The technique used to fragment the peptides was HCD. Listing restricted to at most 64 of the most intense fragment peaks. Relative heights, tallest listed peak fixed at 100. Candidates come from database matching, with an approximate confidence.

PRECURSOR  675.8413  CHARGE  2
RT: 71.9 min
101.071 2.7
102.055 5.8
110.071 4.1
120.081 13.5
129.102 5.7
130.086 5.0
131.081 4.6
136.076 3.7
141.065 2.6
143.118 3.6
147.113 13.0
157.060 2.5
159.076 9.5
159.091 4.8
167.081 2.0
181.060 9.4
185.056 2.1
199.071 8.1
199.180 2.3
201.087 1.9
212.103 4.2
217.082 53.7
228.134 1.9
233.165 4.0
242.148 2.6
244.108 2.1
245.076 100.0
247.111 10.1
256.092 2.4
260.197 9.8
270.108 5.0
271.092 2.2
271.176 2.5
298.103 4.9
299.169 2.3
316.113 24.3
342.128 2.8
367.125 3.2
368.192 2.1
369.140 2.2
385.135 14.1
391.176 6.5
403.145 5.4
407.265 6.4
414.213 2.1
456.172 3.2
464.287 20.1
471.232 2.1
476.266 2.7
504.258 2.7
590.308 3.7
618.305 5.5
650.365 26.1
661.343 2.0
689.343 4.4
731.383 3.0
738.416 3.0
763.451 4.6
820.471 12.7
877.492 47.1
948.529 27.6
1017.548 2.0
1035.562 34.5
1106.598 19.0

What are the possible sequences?
DEASAGGIWGFIK
Certainty: 99%

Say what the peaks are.
147.113  y1
260.197  y2
407.265  y3
464.287  y4
650.365  y5
763.451  y6
820.471  y7
877.492  y8
948.529  y9
1035.562  y10
1106.598  y11
245.076  b2
316.113  b3
403.145  b4
129.102  y1-H2O
130.086  y1-NH3
1017.548  y10-H2O
298.103  b3-H2O
385.135  b4-H2O
456.172  b5-H2O
217.082  a2
131.081  internal AS-CO
141.065  internal AS-H2O
159.076  internal AS
201.087  internal EA
228.134  internal GGI
244.108  internal WG
299.169  internal AGGI
391.176  internal WGF
414.213  internal GGIW
504.258  internal IWGF
102.055  Imm-E
120.081  Imm-F
159.091  Imm-W

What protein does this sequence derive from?
Protein PRRC1 (PRRC1, Q96M27), residues 206 to 218.

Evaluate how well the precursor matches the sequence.
Calculated m/z: 675.8381; error: +4.8 ppm.

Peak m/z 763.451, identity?
The ion y6 accounts for m/z 763.451: the last 6 residues (IWGFIK), charge 1+.

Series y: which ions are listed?
y1, y2, y3, y4, y5, y6, y7, y8, y9, y10 and y11.